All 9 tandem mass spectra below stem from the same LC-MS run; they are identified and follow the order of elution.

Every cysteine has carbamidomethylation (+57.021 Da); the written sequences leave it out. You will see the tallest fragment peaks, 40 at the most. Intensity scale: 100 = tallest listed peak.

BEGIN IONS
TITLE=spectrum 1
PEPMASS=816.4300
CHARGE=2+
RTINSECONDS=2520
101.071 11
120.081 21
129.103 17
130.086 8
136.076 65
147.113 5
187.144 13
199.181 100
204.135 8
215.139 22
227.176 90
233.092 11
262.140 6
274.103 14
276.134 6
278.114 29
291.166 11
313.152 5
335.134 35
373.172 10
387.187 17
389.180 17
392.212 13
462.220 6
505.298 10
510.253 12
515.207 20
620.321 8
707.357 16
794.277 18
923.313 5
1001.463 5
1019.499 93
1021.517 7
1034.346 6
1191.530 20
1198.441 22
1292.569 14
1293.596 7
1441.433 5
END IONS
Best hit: LIITGDPSQSDITSGK
Confidence: very strong
Monoisotopic mass: 1630.8414 Da
Residues the ladder does not order: I3-T4, G5-D6, P7-Q9
Identified fragments: 147.11: y1, 204.14: y2, 291.17: y3, 392.21: y4, 505.30: y5, 620.32: y6, 707.36: y7, 1019.50: y10, 510.25: y10^2, 1191.53: y12, 227.18: b2, 129.10: y1-H2O, 130.09: y1-NH3, 199.18: a2, 187.14: internal IT-CO, 215.14: internal IT, 274.10: internal TGD, 313.15: internal PSQ, 387.19: internal ITGD, 515.21: internal PSQSD, 101.07: Imm-Q

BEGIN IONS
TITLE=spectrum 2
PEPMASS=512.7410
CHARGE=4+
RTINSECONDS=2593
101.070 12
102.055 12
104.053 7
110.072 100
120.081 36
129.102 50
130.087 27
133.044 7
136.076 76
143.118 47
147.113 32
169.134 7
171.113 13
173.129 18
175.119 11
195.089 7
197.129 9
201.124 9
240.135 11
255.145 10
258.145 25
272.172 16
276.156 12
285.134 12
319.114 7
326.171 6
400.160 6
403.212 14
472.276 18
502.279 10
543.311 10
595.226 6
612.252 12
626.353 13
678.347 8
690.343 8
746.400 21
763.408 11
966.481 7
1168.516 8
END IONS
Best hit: M(+15.99)NGHYGLGIDFHM(+15.99)APVEK
Confidence: strong
Monoisotopic mass: 2046.9292 Da
Residues the ladder does not order: M1-H12, P15-V16
Identified fragments: 147.11: y1, 276.16: y2, 472.28: y4, 543.31: y5, 690.34: y6, 129.10: y1-H2O, 130.09: y1-NH3, 258.15: y2-H2O, 626.35: y6-CH4SO, 763.41: y7-CH4SO, 678.35: y12-NH3^2, 612.25: b6-CH4SO, 143.12: internal GL-CO, 169.13: internal PV-CO, 171.11: internal GL, 195.09: internal GH, 197.13: internal PV, 285.13: internal FH, 326.17: internal PVE, 400.16: internal DFH, 102.06: Imm-E, 104.05: Imm-M, 110.07: Imm-H, 120.08: Imm-F, 136.08: Imm-Y

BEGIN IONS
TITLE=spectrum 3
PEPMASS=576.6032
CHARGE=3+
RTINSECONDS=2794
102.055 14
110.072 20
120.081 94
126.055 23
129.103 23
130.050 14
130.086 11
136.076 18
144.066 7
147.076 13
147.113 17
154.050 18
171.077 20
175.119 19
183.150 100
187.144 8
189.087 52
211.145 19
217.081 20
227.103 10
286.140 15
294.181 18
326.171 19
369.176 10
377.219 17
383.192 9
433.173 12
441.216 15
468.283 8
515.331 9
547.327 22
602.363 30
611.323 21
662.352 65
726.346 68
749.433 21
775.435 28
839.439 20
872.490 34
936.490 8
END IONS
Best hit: DDSM(+15.99)KDEAAFSNLIR
Confidence: strong
Monoisotopic mass: 1726.7832 Da
Residues the ladder does not order: D1-A9, N12-I14
Identified fragments: 175.12: y1, 515.33: y4, 602.36: y5, 749.43: y6, 102.06: Imm-E, 120.08: Imm-F
Apparently also in the isolation window: SEPIDGLM(+15.99)FK/2 at m/z 576.79, with 147.11: y1, 217.08: b2, 294.18: y2, 441.22: y3, 611.32: y5, 726.35: y6, 839.44: y7, 936.49: y8

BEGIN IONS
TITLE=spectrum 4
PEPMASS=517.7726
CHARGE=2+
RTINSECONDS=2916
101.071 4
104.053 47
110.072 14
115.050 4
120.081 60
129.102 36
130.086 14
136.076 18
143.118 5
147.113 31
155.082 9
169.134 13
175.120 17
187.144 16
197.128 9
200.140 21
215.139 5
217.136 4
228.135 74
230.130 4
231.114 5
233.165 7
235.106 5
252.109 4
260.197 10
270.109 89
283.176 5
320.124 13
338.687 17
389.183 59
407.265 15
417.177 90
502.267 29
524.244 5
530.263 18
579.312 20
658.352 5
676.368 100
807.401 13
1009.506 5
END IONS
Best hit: GGIMPGDFIK
Confidence: very strong
Monoisotopic mass: 1033.5267 Da
Residues the ladder does not order: G6-D7
Identified fragments: 147.11: y1, 260.20: y2, 407.27: y3, 579.31: y5, 676.37: y6, 338.69: y6^2, 807.40: y7, 115.05: b2, 228.14: b3, 129.10: y1-H2O, 130.09: y1-NH3, 658.35: y6-H2O, 200.14: a3, 155.08: internal PG, 270.11: internal PGD, 320.12: internal GDF, 417.18: internal PGDF, 530.26: internal PGDFI, 104.05: Imm-M, 120.08: Imm-F

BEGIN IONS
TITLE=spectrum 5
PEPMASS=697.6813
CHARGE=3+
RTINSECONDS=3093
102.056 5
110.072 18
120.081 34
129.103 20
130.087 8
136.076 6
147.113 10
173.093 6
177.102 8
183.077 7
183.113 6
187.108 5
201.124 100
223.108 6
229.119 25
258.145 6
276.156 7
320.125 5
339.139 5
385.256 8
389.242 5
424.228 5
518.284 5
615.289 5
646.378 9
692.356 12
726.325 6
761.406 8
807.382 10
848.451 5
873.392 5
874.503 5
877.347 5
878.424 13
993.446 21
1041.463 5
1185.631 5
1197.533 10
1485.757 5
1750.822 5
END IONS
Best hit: HLSDICFLEQPFVKDDK
Confidence: strong
Monoisotopic mass: 2090.0143 Da
Residues the ladder does not order: H1-C6, L8-Q10, P11-D16
Identified fragments: 147.11: y1, 848.45: y7, 726.33: b6, 873.39: b7, 129.10: y1-H2O, 130.09: y1-NH3, 102.06: Imm-E, 110.07: Imm-H, 120.08: Imm-F

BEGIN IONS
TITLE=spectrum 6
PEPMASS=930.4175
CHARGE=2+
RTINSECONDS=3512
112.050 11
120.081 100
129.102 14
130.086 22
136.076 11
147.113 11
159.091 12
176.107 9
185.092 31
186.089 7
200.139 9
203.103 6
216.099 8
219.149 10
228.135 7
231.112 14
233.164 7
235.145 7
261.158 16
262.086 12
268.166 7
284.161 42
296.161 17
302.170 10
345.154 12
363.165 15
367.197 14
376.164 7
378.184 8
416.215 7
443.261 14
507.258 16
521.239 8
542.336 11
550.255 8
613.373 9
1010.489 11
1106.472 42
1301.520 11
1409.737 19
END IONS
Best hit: (-17.03)-QAIANSWPNSLDDSCAK
Confidence: strong
Monoisotopic mass: 1858.8156 Da
Residues the ladder does not order: Q1-I3, N5-W7, P8-S14, C15-A16
Identified fragments: 147.11: y1, 378.18: y3, 1106.47: y10, 296.16: b3, 367.20: b4, 129.10: y1-H2O, 130.09: y1-NH3, 200.14: y2-H2O, 550.26: b6-H2O, 268.17: a3, 159.09: Imm-W

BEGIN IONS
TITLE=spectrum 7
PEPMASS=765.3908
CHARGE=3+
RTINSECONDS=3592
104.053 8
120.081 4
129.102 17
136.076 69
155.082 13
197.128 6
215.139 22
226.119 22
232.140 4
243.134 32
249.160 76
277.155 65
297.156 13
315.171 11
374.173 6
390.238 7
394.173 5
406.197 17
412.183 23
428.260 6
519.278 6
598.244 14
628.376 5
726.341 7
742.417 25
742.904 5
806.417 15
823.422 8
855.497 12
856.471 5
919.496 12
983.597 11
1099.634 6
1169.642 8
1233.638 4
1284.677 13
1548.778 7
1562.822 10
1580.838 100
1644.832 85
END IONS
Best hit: IYIEMPGAADADKINSIIM(+15.99)GR
Confidence: strong
Monoisotopic mass: 2293.1446 Da
Residues the ladder does not order: I1-Y2, P6-D10, A11-K13, N15-M19, G20-R21
Identified fragments: 232.14: y2, 806.42: y7, 919.50: y8, 1233.64: y11, 1644.83: y16, 277.16: b2, 390.24: b3, 519.28: b4, 428.26: y4-CH4SO, 628.38: y6-CH4SO, 742.42: y7-CH4SO, 855.50: y8-CH4SO, 983.60: y9-CH4SO, 1580.84: y16-CH4SO, 249.16: a2, 155.08: internal PG, 215.14: internal IE-CO, 226.12: internal PGA, 243.13: internal IE, 297.16: internal PGAA, 374.17: internal IEM, 406.20: internal YIE, 412.18: internal PGAAD, 104.05: Imm-M, 136.08: Imm-Y

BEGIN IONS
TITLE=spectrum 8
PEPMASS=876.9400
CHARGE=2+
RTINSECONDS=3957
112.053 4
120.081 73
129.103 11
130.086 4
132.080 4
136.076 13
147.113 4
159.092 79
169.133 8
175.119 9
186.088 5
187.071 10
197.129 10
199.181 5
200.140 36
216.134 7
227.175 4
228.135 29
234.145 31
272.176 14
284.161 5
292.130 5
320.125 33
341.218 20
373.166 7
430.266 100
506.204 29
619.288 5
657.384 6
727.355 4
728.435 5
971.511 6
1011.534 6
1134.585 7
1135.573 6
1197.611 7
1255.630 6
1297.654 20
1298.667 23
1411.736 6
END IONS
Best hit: DGFWIYGADAGGIPVSK
Confidence: strong
Monoisotopic mass: 1751.8519 Da
Residues the ladder does not order: D1-F3, G7-D9, A10-I13, P14-V15
Identified fragments: 147.11: y1, 234.15: y2, 430.27: y4, 728.44: y8, 971.51: y11, 1134.59: y12, 320.13: b3, 506.20: b4, 619.29: b5, 129.10: y1-H2O, 130.09: y1-NH3, 216.13: y2-H2O, 292.13: a3, 169.13: internal PV-CO, 186.09: internal AGG, 187.07: internal AD, 197.13: internal PV, 228.14: internal GGI, 284.16: internal PVS, 120.08: Imm-F, 136.08: Imm-Y, 159.09: Imm-W

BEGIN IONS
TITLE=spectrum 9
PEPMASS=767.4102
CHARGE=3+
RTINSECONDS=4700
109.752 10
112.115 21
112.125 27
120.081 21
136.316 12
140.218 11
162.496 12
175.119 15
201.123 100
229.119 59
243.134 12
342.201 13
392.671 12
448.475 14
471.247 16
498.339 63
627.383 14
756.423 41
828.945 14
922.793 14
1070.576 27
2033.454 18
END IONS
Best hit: DILEFANTVNLNSIEEPILR
Confidence: strong
Monoisotopic mass: 2299.2060 Da
Residues the ladder does not order: D1-I2, F5-L11, N12-I14, P17-L19
Identified fragments: 175.12: y1, 498.34: y4, 627.38: y5, 756.42: y6, 1070.58: y9, 229.12: b2, 342.20: b3, 471.25: b4, 201.12: a2, 243.13: internal LE, 120.08: Imm-F

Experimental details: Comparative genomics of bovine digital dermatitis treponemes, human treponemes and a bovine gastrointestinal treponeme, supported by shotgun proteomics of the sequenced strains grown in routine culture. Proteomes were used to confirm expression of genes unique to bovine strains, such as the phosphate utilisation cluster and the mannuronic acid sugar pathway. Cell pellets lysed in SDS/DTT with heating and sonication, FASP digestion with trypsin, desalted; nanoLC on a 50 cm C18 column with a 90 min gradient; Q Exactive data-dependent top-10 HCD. Peptides were generated by digestion with trypsin. The measurements were made on Q Exactive.